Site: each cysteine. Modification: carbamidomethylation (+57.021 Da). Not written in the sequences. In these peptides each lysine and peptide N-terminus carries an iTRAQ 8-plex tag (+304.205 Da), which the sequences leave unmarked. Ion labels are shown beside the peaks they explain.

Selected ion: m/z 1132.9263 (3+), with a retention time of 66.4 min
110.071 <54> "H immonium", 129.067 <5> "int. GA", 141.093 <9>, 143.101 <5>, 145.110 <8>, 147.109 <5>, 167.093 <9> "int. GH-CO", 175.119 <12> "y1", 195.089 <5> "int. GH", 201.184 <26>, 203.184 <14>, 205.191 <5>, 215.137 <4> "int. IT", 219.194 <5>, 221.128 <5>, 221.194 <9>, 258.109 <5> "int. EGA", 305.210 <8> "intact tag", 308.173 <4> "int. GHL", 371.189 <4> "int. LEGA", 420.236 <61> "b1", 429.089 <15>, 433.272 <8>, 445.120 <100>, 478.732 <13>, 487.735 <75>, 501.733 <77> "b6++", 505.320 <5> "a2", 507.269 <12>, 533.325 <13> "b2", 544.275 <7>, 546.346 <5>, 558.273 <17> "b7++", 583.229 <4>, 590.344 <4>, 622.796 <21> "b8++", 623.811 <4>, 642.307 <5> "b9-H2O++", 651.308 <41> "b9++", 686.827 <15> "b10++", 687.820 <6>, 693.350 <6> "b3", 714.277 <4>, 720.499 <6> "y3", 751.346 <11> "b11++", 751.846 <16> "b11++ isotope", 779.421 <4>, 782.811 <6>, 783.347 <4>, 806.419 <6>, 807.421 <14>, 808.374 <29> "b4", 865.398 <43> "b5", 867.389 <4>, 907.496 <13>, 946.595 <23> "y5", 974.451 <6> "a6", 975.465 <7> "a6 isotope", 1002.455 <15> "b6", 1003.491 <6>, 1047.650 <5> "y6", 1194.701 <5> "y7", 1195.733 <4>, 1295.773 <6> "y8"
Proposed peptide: DLCDGHLEGAEIGSTEITFTPEKIR (high)
Modified residues: only the fixed ones | Chemical formula: C133[13C]14H238N38[15N]2O49S | Calculated monoisotopic mass: 3395.7492 Da | Neutral mass: 3395.757 Da | Residues whose order the peaks leave open: I12-I17, P21-E22, K23-I24

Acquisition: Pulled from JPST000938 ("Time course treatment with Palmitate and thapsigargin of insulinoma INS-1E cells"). Sampled organism(s): Rattus rattus. Recorded for this sample: material: INS-1E insulinoma cells; strain: INS-1E. Digestion: trypsin. Instrument used: LTQ Orbitrap Velos. Fragmentation used: HCD.